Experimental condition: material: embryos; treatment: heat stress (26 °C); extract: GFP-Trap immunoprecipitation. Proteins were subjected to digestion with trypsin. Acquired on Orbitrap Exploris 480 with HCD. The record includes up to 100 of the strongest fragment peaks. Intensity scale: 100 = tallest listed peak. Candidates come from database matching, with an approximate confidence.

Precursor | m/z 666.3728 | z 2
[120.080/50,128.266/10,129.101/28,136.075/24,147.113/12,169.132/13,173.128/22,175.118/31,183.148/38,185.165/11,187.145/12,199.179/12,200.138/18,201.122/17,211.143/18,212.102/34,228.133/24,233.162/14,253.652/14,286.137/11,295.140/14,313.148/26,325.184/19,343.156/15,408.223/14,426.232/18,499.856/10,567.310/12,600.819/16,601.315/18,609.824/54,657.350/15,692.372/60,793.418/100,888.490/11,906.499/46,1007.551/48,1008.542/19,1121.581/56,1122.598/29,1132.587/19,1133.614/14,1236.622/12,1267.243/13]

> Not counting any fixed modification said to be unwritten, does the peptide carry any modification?
No modification to report.

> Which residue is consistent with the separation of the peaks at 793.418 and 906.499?
Measured gap 113.081 versus residue mass 113.084: a match to leucine or isoleucine (L/I).

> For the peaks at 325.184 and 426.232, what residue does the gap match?
The distance between the peaks is 101.048, which fits the residue mass of threonine (T), 101.048.

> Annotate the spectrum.
- 175.118: y1
- 692.372: y6
- 793.418: y7
- 906.499: y8
- 1007.551: y9
- 1121.581: y10
- 609.824: y11^2
- 211.143: b2
- 325.184: b3
- 426.232: b4
- 888.490: y8-18
- 600.819: y11-18^2
- 601.315: y11-17^2
- 408.223: b4-18
- 183.148: a2
- 212.102: internal PN
- 295.140: internal PNT-18
- 313.148: internal PNT
- 120.080: Imm-F

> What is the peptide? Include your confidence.
1) LPNTLTGAELFR [99%]

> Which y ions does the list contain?
y1, y6, y7, y8, y9, y10 and y11.